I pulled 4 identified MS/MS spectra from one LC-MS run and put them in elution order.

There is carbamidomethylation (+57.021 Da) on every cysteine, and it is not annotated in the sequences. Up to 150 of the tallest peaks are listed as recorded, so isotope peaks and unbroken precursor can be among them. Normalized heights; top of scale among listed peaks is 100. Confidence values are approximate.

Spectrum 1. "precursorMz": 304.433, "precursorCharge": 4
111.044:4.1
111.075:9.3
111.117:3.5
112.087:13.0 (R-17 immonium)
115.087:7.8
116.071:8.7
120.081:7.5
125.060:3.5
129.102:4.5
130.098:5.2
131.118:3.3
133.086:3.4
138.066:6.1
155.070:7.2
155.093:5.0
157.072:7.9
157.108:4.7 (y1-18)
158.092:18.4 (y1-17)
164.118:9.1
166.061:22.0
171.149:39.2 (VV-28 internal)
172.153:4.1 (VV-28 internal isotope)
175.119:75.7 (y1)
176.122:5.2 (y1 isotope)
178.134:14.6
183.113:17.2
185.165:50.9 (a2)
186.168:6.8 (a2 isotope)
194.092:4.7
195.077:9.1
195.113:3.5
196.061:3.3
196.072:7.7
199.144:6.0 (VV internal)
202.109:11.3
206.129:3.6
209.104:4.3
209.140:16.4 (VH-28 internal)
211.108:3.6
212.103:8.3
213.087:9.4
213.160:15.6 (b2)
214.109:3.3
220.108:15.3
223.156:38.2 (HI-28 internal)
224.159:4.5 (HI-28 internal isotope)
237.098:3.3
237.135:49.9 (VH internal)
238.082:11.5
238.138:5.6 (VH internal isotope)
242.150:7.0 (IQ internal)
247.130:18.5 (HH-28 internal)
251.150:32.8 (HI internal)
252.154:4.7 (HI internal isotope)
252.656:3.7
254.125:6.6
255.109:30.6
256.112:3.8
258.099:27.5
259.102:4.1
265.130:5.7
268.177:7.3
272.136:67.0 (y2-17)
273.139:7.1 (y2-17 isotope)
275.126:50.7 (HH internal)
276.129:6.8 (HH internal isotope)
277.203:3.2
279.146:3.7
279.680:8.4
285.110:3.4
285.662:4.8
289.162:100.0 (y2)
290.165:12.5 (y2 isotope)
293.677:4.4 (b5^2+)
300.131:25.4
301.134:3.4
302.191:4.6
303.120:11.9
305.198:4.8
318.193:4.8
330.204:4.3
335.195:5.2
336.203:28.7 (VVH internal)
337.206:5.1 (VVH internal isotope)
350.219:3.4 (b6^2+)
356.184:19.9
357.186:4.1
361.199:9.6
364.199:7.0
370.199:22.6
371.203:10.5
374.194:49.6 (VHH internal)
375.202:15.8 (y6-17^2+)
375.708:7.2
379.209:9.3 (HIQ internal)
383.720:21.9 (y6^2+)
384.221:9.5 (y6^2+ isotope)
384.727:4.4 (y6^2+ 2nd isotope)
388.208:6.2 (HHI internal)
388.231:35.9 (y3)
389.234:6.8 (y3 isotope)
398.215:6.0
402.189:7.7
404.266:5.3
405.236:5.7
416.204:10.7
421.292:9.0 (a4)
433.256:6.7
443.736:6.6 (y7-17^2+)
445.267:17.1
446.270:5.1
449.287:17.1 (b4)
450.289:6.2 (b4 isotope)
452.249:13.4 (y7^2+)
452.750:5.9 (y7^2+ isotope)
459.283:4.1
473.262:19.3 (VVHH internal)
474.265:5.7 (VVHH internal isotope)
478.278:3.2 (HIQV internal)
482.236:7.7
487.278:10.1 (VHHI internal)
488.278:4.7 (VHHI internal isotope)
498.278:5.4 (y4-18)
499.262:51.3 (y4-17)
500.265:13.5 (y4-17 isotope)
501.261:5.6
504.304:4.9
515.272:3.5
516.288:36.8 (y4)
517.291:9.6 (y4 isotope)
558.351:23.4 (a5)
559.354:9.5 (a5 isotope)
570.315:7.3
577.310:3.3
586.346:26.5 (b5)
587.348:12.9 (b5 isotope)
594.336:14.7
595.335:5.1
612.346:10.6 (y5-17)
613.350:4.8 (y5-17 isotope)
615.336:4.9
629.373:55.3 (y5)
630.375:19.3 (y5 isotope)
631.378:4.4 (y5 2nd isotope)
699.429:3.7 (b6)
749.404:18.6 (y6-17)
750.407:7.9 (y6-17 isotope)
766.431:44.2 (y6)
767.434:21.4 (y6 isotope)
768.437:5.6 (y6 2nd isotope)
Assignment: LVVHHIQVNR [99%]
Mods: none
Formula: C54H91N19O13

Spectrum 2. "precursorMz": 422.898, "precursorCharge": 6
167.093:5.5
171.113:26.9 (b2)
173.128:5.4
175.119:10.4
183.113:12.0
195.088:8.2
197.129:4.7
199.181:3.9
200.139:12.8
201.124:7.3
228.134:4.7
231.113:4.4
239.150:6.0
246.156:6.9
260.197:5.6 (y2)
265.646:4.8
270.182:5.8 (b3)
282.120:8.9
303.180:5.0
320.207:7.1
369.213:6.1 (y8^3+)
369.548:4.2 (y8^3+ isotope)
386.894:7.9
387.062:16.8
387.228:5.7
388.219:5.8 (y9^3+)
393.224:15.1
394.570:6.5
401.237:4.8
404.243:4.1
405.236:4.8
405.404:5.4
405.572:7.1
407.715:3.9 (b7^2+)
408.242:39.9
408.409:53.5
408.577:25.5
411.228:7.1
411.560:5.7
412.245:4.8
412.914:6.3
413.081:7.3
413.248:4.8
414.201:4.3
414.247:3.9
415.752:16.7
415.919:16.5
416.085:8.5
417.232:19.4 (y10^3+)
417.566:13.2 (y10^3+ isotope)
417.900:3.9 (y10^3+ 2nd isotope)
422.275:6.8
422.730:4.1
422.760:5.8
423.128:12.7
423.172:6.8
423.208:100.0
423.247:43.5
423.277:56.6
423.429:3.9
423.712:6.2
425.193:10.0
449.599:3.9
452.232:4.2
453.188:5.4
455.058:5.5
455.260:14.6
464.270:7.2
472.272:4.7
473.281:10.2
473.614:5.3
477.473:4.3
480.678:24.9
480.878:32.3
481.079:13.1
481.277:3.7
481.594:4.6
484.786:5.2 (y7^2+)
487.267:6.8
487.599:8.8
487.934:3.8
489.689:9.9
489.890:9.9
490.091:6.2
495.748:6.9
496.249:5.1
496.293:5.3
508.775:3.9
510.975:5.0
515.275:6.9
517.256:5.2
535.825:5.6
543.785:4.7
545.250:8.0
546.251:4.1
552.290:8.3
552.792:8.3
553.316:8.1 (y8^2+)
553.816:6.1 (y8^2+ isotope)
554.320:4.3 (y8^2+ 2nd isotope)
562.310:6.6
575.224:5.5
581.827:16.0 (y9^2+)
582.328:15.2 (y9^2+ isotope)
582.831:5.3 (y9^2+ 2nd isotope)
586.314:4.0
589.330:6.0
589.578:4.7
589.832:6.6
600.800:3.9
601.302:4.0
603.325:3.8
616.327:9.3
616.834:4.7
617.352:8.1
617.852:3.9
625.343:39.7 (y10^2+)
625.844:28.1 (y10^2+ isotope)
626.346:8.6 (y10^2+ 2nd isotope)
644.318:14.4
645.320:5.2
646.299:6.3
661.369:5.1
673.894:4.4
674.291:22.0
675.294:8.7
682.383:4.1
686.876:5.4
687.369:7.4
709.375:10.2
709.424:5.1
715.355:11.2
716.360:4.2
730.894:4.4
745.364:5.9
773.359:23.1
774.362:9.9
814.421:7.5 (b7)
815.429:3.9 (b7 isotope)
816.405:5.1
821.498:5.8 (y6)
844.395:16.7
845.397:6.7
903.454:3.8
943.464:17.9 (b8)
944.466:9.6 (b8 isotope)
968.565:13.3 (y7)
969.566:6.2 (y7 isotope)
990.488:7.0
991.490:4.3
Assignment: VAVVRCEELNLSGHFYRNKIK [99%]
Mods: only the fixed ones
Formula: C112H182N34O31S

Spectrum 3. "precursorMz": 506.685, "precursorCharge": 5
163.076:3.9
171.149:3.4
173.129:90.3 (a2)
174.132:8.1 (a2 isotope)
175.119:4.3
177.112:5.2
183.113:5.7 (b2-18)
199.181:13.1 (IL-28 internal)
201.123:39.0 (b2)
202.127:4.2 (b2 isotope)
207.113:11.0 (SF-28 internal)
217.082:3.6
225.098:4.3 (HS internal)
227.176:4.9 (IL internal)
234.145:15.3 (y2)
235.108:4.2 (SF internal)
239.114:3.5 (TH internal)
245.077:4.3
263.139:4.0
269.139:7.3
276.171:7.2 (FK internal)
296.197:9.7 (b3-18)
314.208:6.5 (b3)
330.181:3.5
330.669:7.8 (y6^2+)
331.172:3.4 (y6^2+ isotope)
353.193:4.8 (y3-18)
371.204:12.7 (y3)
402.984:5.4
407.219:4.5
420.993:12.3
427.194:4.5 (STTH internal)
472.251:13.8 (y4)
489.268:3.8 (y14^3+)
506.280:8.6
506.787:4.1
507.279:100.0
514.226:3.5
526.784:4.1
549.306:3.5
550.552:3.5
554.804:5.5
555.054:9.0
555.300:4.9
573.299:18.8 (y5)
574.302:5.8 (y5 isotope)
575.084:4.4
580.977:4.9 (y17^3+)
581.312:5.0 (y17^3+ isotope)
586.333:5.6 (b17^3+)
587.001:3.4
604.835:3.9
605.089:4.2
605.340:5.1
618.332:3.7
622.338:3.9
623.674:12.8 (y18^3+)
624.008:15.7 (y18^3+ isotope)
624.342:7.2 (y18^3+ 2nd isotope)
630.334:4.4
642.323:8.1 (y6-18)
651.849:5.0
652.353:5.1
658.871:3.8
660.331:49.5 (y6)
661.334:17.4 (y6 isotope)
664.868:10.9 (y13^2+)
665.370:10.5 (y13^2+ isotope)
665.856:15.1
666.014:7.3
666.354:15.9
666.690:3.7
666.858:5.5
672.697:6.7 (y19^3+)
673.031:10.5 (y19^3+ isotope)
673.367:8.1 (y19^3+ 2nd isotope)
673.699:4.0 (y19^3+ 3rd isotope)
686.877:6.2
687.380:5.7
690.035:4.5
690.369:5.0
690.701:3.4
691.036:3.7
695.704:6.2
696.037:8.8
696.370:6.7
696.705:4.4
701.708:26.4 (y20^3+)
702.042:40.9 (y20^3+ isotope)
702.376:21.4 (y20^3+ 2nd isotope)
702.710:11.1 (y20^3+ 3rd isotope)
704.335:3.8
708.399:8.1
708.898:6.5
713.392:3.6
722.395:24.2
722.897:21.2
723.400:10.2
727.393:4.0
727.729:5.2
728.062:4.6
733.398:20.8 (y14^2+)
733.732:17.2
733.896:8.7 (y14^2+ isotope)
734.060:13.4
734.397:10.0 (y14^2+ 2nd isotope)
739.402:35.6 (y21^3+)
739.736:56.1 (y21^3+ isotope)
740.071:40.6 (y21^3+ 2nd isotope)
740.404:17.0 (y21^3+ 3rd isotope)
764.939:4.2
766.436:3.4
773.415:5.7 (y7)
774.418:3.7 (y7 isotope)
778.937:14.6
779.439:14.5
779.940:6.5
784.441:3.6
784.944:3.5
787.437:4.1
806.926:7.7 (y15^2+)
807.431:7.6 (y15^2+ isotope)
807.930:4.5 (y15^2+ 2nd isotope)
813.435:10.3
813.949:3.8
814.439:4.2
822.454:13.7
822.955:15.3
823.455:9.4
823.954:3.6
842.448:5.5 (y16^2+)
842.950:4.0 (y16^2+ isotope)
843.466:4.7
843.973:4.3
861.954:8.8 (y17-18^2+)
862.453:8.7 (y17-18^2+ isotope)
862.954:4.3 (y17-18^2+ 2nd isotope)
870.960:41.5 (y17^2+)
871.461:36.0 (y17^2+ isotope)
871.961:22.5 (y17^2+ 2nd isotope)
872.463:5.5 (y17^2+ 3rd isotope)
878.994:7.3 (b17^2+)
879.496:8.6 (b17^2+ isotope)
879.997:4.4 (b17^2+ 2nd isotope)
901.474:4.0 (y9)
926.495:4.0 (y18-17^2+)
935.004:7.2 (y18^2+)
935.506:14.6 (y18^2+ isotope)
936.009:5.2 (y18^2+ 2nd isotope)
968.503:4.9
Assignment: LSILSFKGAFHGRTLGALSTTHSK [99%]
Mods: none
Formula: C114H185N33O32

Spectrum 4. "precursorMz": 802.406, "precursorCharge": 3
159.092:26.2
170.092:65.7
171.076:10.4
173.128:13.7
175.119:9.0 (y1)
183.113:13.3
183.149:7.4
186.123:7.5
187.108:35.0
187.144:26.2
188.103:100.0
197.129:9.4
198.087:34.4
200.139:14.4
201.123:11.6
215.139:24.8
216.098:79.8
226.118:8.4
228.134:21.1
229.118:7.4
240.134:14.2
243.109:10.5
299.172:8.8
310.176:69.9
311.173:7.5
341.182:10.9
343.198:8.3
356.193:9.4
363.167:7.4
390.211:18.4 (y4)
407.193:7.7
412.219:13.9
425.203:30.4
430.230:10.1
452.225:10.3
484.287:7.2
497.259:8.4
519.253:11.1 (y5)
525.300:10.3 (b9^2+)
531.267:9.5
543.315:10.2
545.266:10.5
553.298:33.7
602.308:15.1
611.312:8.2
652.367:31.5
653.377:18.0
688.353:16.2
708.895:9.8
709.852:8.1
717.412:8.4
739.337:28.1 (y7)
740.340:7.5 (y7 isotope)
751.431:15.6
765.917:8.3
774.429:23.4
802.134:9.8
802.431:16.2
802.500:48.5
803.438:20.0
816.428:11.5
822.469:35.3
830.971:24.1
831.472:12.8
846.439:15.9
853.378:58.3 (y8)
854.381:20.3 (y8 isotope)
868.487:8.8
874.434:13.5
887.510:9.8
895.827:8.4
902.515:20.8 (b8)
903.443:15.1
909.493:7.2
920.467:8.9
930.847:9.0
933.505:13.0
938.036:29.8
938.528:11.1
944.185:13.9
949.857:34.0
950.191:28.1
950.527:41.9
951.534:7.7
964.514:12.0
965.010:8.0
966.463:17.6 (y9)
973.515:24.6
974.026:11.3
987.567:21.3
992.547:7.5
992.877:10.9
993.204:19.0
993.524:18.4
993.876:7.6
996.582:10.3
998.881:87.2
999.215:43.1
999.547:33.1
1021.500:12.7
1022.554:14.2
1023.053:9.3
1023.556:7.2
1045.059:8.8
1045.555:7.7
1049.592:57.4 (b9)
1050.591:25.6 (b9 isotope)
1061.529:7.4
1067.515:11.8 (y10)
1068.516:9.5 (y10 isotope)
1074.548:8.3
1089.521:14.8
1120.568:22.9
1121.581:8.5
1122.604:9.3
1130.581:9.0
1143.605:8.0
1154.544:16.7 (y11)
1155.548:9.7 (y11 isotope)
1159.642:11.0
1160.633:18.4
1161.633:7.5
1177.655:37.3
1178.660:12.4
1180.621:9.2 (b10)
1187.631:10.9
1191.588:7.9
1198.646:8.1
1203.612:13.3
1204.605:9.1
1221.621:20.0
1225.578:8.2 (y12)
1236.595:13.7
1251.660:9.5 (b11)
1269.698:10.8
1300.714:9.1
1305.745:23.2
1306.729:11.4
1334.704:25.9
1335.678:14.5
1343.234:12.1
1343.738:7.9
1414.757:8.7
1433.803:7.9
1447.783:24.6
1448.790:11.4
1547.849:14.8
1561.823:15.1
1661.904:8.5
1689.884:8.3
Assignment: KMIGPYLVFMASTINGYEGTGR [90%]
Mods: none
Formula: C108H169N27O31S2

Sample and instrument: organism=Drosophila melanogaster. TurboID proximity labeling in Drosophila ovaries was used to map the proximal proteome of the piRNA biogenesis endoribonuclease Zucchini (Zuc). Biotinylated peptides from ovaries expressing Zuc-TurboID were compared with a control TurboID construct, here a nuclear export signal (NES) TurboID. The sample: material: ovary; genotype: transgenic Zucchini-TurboID; treatment: bait: Zucchini-TurboID; extract: streptavidin-enriched biotinylated peptides. Enzymatic digestion was performed using trypsin. Mass spectrometer: Orbitrap Eclipse. Fragmentation method: HCD.